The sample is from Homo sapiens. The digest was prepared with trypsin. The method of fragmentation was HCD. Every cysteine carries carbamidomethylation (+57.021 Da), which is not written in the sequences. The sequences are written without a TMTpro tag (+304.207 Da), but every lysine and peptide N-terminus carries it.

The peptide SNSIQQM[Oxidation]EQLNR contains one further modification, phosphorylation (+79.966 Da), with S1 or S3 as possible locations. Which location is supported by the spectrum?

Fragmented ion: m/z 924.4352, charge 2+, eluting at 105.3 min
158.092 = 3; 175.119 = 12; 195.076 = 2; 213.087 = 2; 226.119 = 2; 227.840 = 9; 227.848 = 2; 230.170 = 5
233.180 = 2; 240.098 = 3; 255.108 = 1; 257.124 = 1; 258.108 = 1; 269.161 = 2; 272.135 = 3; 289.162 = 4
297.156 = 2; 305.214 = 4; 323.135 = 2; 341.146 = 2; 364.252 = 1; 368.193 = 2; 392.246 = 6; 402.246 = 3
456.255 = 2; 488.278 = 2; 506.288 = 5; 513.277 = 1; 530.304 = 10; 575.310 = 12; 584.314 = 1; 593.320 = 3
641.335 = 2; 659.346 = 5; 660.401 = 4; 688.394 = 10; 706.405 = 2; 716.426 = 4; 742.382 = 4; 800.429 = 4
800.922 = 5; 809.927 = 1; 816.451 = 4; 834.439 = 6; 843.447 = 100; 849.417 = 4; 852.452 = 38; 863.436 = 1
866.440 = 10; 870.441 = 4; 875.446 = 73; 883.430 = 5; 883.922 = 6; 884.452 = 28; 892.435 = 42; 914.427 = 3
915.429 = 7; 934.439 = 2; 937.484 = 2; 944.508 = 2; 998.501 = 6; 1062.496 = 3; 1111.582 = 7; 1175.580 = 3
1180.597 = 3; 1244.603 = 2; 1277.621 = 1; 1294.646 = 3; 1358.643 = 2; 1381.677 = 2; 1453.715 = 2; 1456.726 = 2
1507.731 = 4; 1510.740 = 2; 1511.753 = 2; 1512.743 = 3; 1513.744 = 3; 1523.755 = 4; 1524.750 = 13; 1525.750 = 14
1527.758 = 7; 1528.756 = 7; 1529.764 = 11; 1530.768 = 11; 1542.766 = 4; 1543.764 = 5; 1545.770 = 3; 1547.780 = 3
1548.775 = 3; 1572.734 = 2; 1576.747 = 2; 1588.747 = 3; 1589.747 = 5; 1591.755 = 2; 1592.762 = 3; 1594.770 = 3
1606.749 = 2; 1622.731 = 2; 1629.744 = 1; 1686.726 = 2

b1 at 392.246 and b2 at 506.288 can be explained by S3 but not by S1. The site is S3: SNS[Phospho]IQQM[Oxidation]EQLNR.

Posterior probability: 0.99
What each peak is: 175.119 = y1; 289.162 = y2; 402.246 = y3; 530.304 = y4; 659.346 = y5; 934.439 = y7; 1062.496 = y8; 1175.580 = y9; 392.246 = b1; 506.288 = b2; 914.427 = b5; 158.092 = y1-NH3; 272.135 = y2-NH3; 513.277 = y4-NH3; 641.335 = y5-H2O; 742.382 = y6-CH4SO; 870.441 = y7-CH4SO; 998.501 = y8-CH4SO; 1111.582 = y9-CH4SO; 1244.603 = y10-H3PO4; 1358.643 = y11-H3PO4; 488.278 = b2-H2O; 575.310 = b3-H3PO4; 688.394 = b4-H3PO4; 816.451 = b5-H3PO4; 944.508 = b6-H3PO4; 364.252 = a1; 875.446 = prec-H3PO4 2+; 892.435 = prec-CH4SO 2+; 915.429 = prec-H2O 2+; 305.214 = intact tag